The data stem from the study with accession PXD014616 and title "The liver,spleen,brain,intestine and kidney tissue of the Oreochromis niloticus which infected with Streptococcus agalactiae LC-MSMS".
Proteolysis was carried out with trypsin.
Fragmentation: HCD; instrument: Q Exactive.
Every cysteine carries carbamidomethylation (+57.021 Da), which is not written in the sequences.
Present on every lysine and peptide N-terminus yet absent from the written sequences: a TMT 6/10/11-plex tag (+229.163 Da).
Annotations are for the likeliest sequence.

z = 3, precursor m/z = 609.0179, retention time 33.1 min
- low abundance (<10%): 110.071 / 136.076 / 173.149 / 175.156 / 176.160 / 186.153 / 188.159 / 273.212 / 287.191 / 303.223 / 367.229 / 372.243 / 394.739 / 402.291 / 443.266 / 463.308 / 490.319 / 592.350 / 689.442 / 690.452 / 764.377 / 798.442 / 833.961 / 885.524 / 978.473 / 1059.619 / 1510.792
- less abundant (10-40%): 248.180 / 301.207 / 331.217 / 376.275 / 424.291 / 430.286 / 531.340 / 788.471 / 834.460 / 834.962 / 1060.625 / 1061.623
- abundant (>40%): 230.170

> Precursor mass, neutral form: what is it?
1824.032 Da, i.e. (m/z − 1.00728) × 3.

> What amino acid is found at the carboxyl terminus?
Lysine, K.

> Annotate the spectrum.
376.275 y(1), 490.319 y(2), 424.291 y(3)++, 531.340 y(5)++, 301.207 b(1), 372.243 b(2), 764.377 b(6), 978.473 b(8), 273.212 a(1), 136.076 Imm-Y, 230.170 tag ion

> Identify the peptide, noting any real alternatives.
* AAGGYDVDKNK, probability 0.99

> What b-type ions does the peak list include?
b1, b2, b6 and b8.

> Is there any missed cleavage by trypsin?
The missed-cleavage count is 1, with no cut after K9.

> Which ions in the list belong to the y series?
y1, y2, y3 and y5.